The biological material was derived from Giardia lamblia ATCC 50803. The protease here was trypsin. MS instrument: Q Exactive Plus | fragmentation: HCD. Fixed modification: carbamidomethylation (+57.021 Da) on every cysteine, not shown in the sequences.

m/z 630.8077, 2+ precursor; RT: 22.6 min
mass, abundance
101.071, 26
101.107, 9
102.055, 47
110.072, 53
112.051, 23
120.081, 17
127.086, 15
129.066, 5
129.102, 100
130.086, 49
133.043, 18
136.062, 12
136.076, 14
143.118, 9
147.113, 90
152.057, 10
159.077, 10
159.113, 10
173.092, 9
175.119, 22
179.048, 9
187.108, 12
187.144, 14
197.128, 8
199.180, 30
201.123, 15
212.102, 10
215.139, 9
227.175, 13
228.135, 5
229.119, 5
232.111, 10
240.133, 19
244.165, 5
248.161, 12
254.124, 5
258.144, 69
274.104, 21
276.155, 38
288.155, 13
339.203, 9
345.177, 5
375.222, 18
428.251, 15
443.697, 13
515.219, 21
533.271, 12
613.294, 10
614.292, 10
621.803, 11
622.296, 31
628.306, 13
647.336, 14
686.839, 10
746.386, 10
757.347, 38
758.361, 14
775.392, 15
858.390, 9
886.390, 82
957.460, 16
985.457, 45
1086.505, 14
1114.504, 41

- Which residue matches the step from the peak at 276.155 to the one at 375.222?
  The gap comes to 99.067. The residue that fits is valine (V), residue mass 99.068.

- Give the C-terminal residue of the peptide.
  K, lysine.

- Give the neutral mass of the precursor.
  The neutral mass is 1259.601 Da, from (m/z − 1.00728) × 2.

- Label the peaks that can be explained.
  y1 147.113; y2 276.155; y3 375.222; y6 746.386; b4 515.219; b5 628.306; b6 757.347; b7 886.390; b7 2+ 443.697; b8 985.457; b9 1114.504; y1-H2O 129.102; y1-NH3 130.086; y2-H2O 258.144; b2-NH3 254.124; a7 858.390; a8 957.460; a9 1086.505; parent-H2O 2+ 621.803; parent-NH3 2+ 622.296; DI-CO internal 201.123; DI internal 229.119; immonium K 101.107; immonium E 102.055

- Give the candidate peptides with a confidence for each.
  {"NREDIEEVEK": "very high"}